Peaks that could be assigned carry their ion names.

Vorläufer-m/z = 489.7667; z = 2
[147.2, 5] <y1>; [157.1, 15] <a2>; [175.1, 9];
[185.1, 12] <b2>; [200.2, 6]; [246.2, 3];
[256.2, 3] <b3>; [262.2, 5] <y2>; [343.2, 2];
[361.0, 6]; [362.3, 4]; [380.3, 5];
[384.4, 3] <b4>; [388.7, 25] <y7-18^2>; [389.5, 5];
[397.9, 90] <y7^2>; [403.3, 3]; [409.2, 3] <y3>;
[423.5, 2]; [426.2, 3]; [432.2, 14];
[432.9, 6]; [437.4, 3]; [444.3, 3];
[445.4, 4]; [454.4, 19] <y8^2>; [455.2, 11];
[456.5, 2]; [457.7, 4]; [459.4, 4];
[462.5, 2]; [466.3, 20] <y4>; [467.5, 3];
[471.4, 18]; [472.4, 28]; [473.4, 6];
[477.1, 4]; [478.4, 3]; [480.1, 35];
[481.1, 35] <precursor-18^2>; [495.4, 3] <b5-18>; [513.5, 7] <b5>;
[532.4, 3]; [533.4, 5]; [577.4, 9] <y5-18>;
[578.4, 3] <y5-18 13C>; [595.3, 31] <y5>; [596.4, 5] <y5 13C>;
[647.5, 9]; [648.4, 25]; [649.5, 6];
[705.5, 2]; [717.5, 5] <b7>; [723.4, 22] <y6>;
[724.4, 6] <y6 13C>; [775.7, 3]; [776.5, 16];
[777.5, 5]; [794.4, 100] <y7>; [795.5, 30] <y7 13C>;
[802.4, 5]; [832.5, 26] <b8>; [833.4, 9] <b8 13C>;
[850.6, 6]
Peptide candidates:
#1 AIAKEGFDK (prob. 99%)
Modified residues: none | Elemental formula: C44H71N11O14 | Monoisotopic mass: 977.5182 Da | Mass error: +0.7 ppm | Share of listed intensity explained: 63% | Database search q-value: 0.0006 | Neutral mass: 977.519 Da | Residues the ladder does not order: none

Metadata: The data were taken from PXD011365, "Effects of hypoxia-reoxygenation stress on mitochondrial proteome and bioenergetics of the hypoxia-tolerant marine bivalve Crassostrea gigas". The sample was prepared from Magallana gigas. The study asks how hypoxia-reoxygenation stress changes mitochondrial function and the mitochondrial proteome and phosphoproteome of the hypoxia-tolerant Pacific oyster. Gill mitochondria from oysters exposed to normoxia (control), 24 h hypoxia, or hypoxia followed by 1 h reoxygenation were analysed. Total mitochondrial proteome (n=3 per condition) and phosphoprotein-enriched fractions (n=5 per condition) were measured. The sample: material: gill mitochondria. Proteins were cut into peptides with trypsin. Fragmented using CID. Fragment m/z values are accurate only to about 0.5.